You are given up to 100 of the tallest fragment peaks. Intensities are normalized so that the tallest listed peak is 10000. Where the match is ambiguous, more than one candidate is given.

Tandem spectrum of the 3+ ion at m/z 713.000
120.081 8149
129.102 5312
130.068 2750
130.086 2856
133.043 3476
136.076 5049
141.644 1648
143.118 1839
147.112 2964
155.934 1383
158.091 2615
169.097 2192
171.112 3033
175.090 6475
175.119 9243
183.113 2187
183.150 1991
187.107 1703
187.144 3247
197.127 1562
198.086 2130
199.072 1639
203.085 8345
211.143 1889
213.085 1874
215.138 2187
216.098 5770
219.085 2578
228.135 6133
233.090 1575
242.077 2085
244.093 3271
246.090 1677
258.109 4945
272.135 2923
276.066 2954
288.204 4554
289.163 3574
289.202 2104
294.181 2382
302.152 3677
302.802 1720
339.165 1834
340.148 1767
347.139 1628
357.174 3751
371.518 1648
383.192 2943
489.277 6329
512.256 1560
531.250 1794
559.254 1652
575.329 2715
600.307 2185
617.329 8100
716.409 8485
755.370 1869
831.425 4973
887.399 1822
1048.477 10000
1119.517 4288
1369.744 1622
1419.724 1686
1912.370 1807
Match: MAVGEALTNMAGC(+57.02)DVQSLNR
Probability: 0.99
Chemical formula: C85H145N27O31S3; Explained intensity: 49%; Bond coverage: 11 of 19; From protein: Phosphoribosylformylglycinamidine synthase (purL, B4EZW3); Protein positions: 713-732; Precursor neutral mass: 2135.978 Da
Fragment assignments: 175.119 y1 +R | 289.163 y2 +N | 489.277 y4 +SL | 617.329 y5 +Q | 716.409 y6 +V | 831.425 y7 +D | 1048.477 y9 +GC(+57.02) | 1119.517 y10 +A | 203.085 b2 +MA | 302.152 b3 +V | 559.254 b6 +GEA | 158.091 y1-NH3 | 272.135 y2-NH3 | 600.307 y5-NH3 | 755.370 b8-H2O | 175.090 a2 | 228.135 internal AVG | 258.109 internal GEA | 347.139 internal TNM | 357.174 internal AVGE | 133.043 Imm-C(cam)

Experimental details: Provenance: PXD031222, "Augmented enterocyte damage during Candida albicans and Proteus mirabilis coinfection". Organisms in this study: Candida albicans and Proteus mirabilis HI4320. The sample: strain: HI4320; medium: KBM cell culture medium; treatment: none (unconditioned medium); time: 5 h. Enzyme used for proteolysis: trypsin. Instrument = Q Exactive HF.